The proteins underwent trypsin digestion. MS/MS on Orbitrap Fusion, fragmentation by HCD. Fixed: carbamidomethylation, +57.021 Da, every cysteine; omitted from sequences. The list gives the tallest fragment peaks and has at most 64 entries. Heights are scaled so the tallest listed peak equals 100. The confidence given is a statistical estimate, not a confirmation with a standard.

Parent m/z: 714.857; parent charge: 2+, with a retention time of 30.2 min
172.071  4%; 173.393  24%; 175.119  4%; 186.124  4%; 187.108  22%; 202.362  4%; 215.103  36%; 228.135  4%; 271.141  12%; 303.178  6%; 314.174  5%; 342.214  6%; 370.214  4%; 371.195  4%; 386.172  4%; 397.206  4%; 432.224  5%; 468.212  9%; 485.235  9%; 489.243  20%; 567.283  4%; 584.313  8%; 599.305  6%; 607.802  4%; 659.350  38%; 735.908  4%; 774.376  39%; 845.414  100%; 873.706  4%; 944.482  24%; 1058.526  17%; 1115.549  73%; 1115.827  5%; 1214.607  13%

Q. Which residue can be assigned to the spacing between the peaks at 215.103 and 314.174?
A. The spacing comes out at 99.071. That corresponds to valine (V), residue mass 99.068.

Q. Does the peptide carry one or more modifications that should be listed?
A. None.

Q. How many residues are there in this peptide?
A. Its length is 14 residues.

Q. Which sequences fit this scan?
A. DVVGNVADGLGEQR [99%]

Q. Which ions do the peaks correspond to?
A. 175.119 y(1), 303.178 y(2), 432.224 y(3), 489.243 y(4), 659.350 y(6), 774.376 y(7), 845.414 y(8), 944.482 y(9), 1058.526 y(10), 1115.549 y(11), 1214.607 y(12), 215.103 b(2), 314.174 b(3), 371.195 b(4), 485.235 b(5), 584.313 b(6), 599.305 y(12)-NH3^2, 468.212 b(5)-NH3, 567.283 b(6)-NH3, 187.108 a(2), 172.071 int. GN, 228.135 int. GLG, 271.141 int. VGN

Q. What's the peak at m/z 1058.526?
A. The ion y(10) gives the peak at m/z 1058.526; it corresponds to the last 10 residues (NVADGLGEQR), charge 1+.

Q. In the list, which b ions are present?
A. b2, b3, b4, b5 and b6.